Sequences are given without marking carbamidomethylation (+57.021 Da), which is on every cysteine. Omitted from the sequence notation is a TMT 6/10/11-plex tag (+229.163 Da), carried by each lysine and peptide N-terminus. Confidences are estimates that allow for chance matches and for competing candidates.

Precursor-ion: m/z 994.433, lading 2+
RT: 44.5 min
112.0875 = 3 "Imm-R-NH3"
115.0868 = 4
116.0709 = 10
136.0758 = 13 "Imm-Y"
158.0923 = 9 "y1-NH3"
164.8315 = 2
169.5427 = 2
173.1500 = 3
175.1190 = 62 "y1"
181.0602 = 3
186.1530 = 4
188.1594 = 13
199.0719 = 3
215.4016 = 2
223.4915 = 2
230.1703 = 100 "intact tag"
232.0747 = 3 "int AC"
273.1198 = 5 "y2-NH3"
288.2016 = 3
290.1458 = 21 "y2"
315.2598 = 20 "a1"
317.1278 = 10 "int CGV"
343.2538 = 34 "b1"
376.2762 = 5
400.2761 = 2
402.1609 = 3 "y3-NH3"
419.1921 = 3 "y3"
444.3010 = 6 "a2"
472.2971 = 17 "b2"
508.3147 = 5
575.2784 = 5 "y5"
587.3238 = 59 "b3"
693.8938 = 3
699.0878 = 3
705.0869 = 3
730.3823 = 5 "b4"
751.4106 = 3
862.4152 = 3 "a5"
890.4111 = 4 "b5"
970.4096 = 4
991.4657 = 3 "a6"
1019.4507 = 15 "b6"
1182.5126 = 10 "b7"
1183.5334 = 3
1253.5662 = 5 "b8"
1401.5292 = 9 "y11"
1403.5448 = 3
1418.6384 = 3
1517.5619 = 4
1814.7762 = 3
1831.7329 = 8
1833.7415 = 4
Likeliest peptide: LEDE(+14.02)CEYACGVEDR
How sure: 90%
Mods: methylation on E4
Calculated mass: 1986.8502 Da
Matched intensity: 80%
Cleavages seen: 12 of 13
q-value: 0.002
Measured neutral mass: 1986.851 Da
Order not shown by the fragments: G10-V11

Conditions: Origin (species): Mus musculus. The sample: strain: C57BL/6 background; material: tibialis anterior muscle; health: mixed: healthy and Duchenne muscular dystrophy models; time: 16 weeks of age; multiplexed genotypes: wild type, mdx, mdx52 (3 mice each); fraction: IEF fraction 06. The proteins underwent trypsin digestion. Setup: Q Exactive, HCD.